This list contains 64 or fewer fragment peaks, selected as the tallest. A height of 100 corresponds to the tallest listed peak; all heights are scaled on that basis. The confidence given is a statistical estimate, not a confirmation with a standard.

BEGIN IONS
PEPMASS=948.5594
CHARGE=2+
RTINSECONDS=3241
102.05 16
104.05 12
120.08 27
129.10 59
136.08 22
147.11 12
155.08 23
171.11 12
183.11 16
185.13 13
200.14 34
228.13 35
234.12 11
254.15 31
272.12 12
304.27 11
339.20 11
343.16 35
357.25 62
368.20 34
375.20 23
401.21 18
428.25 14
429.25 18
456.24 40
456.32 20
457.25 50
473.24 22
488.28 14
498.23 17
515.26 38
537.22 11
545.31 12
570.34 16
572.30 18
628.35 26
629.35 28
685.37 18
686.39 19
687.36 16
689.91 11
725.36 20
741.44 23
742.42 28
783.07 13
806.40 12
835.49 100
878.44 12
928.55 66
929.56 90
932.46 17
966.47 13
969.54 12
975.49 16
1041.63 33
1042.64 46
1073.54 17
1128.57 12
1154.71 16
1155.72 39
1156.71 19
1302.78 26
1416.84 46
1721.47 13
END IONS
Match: LNPGVNFIIPFIDVPIK (90%)
Mods: none
Precursor error: +6.4 ppm
Share of listed intensity explained: 24%
Bonds covered: 7 of 16
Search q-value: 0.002
Taxon: Methanococcus maripaludis
Precursor neutral mass: 1895.104 Da
Order not shown by the fragments: L1-N2, P3-F7, P10-D13, P15-I16
Ions assigned: 147.11 y1, 357.25 y3, 456.32 y4, 928.55 y8, 1041.63 y9, 1154.71 y10, 228.13 b2, 129.10 y1-H2O, 725.36 b7-NH3, 200.14 a2, 120.08 immonium F

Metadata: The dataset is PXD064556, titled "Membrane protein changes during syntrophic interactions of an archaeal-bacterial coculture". Species in the dataset: Nitratidesulfovibrio vulgaris str. Hildenborough and Methanococcus maripaludis S2. Conditions of this sample: treatment: monoculture; material: whole cells; medium: CCMA medium, anaerobic, 37 °C; time: stationary phase. The protease here was trypsin. Spectra were acquired by HCD fragmentation; the instrument was Orbitrap Exploris 480.